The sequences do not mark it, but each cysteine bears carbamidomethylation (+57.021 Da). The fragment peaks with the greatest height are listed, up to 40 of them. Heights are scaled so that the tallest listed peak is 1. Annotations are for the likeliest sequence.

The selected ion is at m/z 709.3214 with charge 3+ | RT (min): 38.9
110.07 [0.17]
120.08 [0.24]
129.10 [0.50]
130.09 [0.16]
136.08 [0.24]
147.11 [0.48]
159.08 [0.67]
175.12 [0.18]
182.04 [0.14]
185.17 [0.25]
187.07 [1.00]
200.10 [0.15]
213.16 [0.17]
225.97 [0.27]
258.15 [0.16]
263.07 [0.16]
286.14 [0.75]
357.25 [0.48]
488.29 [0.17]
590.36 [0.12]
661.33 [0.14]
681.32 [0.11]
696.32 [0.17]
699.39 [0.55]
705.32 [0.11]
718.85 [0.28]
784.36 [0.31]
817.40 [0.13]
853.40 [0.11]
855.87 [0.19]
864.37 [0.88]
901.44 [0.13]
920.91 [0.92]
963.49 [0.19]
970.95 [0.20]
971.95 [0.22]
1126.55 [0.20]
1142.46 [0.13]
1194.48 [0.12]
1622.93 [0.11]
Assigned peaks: y1 +K at 147.11, y3 +PL at 357.25, y4 +M at 488.29, y6 +PN at 699.39, y8 +TY at 963.49, y9 +Y at 1126.55, y13²⁺ at 784.36, y14²⁺ +C at 864.37, y15²⁺ +I at 920.91, b2 +DA at 187.07, b3 +V at 286.14, y1-H2O at 129.10, y1-NH3 at 130.09, y14-NH3²⁺ at 855.87, a2 at 159.08, a3 at 258.15, int(VI-CO) at 185.17, int(VI) at 213.16, imm(H) at 110.07, imm(Y) at 136.08
Candidate peptides:
#1 DAVICCSGHYTYPNMPLK (0.99)
PTMs: only the fixed ones | Precursor error: -0.3 ppm | Bond coverage: 10 of 17 | Cleavage: one end was not made by the enzyme | Order taken from the database: D1-A2, C6-H9, T11-Y12, P13-N14, P16-L17

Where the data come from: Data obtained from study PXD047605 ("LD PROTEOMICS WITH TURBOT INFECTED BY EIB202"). Taxon: Scophthalmus maximus. Conditions of this sample: material: liver lipid droplets; time: 48 hours post-injection; treatment: PBS injection (control). Digested with trypsin. Acquisition details: instrument Q Exactive HF, fragmentation HCD.